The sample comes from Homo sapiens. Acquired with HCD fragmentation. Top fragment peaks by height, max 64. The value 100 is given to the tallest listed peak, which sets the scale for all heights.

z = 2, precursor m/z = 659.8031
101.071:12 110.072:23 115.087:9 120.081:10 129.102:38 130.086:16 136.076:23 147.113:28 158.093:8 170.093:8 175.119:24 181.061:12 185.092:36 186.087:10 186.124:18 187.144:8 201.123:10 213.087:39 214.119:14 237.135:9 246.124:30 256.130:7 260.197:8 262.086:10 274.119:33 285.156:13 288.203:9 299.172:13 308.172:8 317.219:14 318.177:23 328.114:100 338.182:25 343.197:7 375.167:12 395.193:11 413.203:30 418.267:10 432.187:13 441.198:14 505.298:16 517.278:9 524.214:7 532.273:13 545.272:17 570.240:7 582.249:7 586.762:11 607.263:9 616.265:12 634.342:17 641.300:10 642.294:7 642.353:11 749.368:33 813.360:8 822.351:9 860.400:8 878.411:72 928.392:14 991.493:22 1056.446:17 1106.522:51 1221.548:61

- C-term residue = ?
  Lysine, written K.

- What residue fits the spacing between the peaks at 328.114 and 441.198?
  They sit 113.084 apart, and that matches leucine or isoleucine (L/I) (residue mass 113.084).

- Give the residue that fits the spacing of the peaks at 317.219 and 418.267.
  The difference is 101.048, which corresponds to threonine (T), residue mass 101.048.

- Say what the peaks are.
  129.102 [y1-H2O], 130.086 [y1-NH3], 147.113 [y1], 185.092 [a2], 213.087 [b2], 260.197 [y2], 317.219 [y3], 328.114 [b3], 413.203 [a4], 418.267 [y4], 441.198 [b4], 505.298 [y5], 570.240 [b5], 634.342 [y6], 749.368 [y7], 860.400 [y8-H2O], 878.411 [y8], 991.493 [y9], 1106.522 [y10], 1221.548 [y11]

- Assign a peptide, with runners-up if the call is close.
  PDDIEDESTGLK [secure, 99%]

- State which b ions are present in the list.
  b2, b3, b4 and b5.

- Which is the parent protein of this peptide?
  Leukocyte elastase inhibitor (SERPINB1, P30740), residues 233 to 244.

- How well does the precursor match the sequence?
  Taking 659.8041 as the calculated m/z, the error equals -1.5 ppm.